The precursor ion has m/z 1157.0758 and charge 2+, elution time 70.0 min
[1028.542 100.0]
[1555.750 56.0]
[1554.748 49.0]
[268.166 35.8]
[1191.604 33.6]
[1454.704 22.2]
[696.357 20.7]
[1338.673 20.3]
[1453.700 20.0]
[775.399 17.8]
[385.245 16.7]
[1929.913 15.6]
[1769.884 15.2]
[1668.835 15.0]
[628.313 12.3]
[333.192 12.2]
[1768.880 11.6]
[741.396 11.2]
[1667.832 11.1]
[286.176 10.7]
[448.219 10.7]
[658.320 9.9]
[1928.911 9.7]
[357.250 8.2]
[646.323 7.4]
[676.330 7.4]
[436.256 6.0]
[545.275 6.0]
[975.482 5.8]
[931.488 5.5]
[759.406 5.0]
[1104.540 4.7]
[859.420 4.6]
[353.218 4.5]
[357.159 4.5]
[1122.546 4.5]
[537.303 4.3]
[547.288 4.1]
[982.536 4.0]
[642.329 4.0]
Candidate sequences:
#1 ATLVC[+57.0215]TITDFYPGVVT[+27.9949]VDWK - fairly confident
Modifications: carbamidomethylation on C5 and formylation on T16; Calculated mass: 2312.1399 Da; Precursor error: -1.2 ppm; Explained intensity: 92%; Residues whose order the peaks leave open: A1-L3, G13-V14, W19-K20
Assignments: [(333.192, "y2"), (448.219, "y3"), (547.288, "y4"), (676.330, "y5"), (775.399, "y6"), (931.488, "y8"), (1028.542, "y9"), (1191.604, "y10"), (1338.673, "y11"), (1453.700, "y12"), (1554.748, "y13"), (1667.832, "y14"), (1768.880, "y15"), (1928.911, "y16"), (286.176, "b3"), (385.245, "b4"), (545.275, "b5"), (646.323, "b6"), (759.406, "b7"), (975.482, "b9"), (1122.546, "b10"), (658.320, "y5-H2O"), (268.166, "b3-H2O"), (628.313, "b6-H2O"), (741.396, "b7-H2O"), (1104.540, "b10-H2O"), (357.250, "a4"), (353.218, "int PGVV"), (1454.704, "y12 iso1"), (1555.750, "y13 iso1"), (1668.835, "y14 iso1"), (1769.884, "y15 iso1"), (1929.913, "y16 iso1")]

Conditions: Sample origin: Mus musculus. Experimental condition: material: macrophage protein extract; treatment: LPS stimulation overnight; dose: 500 ng/ml LPS; extract: immunoprecipitation with biotinylated monoclonal antibody. The digestion used trypsin. Spectra were recorded on Orbitrap Fusion Lumos using HCD fragmentation.